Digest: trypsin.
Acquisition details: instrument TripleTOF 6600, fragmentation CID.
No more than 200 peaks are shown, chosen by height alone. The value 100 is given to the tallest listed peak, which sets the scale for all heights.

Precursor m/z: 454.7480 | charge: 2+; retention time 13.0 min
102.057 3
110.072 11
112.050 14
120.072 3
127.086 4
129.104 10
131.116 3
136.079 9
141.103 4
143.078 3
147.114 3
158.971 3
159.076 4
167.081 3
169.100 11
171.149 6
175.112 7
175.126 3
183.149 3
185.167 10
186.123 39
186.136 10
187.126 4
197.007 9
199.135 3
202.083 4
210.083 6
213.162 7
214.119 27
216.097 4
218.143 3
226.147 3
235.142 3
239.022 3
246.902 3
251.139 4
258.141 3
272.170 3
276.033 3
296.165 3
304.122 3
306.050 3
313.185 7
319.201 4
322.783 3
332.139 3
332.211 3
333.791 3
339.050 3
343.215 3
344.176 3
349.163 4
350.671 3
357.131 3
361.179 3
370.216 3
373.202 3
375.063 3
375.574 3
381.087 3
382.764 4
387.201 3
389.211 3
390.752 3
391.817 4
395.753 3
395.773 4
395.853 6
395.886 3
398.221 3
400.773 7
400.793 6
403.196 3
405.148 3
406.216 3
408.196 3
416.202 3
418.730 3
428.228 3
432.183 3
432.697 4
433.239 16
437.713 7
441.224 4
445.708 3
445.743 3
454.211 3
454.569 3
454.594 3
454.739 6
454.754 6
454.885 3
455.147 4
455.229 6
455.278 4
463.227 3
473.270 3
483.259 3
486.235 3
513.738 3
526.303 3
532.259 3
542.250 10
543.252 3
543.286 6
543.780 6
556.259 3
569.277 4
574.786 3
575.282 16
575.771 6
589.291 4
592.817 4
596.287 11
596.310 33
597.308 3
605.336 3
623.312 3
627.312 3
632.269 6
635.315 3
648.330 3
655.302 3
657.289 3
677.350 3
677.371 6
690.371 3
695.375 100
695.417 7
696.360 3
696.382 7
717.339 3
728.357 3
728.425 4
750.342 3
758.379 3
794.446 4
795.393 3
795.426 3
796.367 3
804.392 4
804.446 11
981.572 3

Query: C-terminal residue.
Lysine (K).

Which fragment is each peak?
y1-H2O 129.104, imm Y 136.079, y1 147.114, a2 186.123, a2 13C 187.126, b2 214.119, b3-NH3 296.165, b3 313.185, y3 319.201, y7-NH3 2+ 389.211, y4 433.239, precursor-H2O 2+ 445.743, y5 596.310, y6-H2O 677.371, y6 695.375, y6 13C 696.382, y7 794.446

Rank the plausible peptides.
NVVYNTAK
Confidence: very strong
Other possibilities: n/a